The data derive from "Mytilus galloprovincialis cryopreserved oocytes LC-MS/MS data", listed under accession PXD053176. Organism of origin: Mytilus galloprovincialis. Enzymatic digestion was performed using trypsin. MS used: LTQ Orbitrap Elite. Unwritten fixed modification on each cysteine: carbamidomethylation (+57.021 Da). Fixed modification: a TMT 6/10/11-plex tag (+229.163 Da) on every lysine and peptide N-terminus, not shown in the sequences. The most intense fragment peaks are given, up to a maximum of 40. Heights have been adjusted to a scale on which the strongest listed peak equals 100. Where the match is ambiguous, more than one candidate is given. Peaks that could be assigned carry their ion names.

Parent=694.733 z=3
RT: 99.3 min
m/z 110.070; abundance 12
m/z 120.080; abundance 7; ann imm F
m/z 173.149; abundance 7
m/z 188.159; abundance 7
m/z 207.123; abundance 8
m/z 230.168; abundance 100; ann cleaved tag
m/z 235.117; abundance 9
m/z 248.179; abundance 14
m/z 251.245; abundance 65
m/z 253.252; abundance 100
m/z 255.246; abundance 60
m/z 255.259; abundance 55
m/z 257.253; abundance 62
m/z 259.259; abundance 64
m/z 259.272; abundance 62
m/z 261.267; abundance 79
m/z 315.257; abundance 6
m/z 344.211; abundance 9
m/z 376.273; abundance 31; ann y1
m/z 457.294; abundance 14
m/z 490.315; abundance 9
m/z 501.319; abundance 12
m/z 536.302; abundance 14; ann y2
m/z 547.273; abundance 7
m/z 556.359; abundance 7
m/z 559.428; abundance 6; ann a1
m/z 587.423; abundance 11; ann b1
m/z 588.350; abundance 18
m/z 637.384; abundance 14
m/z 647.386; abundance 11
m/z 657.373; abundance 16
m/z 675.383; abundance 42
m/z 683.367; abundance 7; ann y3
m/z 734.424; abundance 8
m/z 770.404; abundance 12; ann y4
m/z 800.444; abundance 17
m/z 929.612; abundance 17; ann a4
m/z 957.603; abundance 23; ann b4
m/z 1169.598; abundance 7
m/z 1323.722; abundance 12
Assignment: KIQEINQSFCK [good]
Modifications: only the fixed ones
Elemental formula: C84[13C]12H159N20[15N]3O25S
Monoisotopic mass: 2081.1912 Da
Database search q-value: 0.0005
Precursor neutral mass: 2081.177 Da